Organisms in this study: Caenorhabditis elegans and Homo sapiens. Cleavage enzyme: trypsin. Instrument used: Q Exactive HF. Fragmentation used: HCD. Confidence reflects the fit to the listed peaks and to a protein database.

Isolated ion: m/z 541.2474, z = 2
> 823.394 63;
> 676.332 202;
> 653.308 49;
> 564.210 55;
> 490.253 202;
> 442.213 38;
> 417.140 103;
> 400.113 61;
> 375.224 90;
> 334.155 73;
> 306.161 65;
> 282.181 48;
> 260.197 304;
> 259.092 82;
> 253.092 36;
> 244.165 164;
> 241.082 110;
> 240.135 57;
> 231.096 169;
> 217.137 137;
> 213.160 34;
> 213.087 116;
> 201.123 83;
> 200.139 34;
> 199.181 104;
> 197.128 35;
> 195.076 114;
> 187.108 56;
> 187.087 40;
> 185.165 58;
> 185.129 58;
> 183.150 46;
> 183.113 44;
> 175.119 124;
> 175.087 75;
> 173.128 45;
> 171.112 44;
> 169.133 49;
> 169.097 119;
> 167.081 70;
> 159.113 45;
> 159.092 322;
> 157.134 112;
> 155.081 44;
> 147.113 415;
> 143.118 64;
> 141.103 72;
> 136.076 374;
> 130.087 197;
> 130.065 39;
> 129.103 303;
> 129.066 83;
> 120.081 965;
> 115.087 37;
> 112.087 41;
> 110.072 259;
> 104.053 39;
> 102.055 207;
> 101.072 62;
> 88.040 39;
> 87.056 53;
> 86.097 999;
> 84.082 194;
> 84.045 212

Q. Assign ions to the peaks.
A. 147.113 -> y1 | 260.197 -> y2 | 375.224 -> y3 | 490.253 -> y4 | 676.332 -> y5 | 823.394 -> y6 | 259.092 -> b2 | 129.103 -> y1-H2O | 130.087 -> y1-NH3 | 241.082 -> b2-H2O | 102.055 -> a1 | 231.096 -> a2 | 306.161 -> internal-FW-CO | 334.155 -> internal-FW | 417.140 -> internal-WDD | 564.210 -> internal-FWDD | 84.045 -> E-H2O immonium | 84.082 -> K-NH3 immonium | 86.097 -> L/I immonium | 88.040 -> D immonium | 120.081 -> F immonium | 159.092 -> W immonium

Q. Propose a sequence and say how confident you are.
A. EEFWDDIK
Confidence: 0.99

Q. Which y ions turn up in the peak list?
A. y1, y2, y3, y4, y5 and y6.

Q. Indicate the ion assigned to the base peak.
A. That's L/I immonium at m/z 86.097, in other words the immonium ion of leucine or isoleucine.

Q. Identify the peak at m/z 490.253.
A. The identity of the m/z 490.253 peak is y4: the last 4 residues (DDIK), charge 1+.